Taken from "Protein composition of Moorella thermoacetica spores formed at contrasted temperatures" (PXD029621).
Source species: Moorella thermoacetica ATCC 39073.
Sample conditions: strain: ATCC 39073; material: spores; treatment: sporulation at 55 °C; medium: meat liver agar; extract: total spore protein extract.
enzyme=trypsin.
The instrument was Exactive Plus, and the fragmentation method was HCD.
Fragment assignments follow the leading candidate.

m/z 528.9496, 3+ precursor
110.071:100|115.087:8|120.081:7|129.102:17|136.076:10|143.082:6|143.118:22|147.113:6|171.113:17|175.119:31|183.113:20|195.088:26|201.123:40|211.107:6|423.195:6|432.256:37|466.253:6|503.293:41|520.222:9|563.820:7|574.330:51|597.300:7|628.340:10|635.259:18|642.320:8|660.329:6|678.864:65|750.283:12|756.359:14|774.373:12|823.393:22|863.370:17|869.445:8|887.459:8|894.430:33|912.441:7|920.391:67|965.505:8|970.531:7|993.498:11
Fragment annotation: 175.119: y1, 432.256: y4, 503.293: y5, 574.330: y6, 970.531: y10, 563.820: y11²⁺, 628.340: y12²⁺, 678.864: y13²⁺, 912.441: b8, 211.107: b2-H2O, 597.300: b5-H2O, 823.393: b7-H2O, 894.430: b8-H2O, 993.498: b9-H2O, 201.123: a2, 115.087: int. AA-CO, 143.082: int. AA, 143.118: int. AV-CO, 171.113: int. AV
Best hit: EVTERPEAVAAGTVR (99%)
Modifications: none
Theoretical neutral mass: 1583.8267 Da
Mass error: +0.1 ppm
Share of listed intensity explained: 52%
Measured neutral mass: 1583.827 Da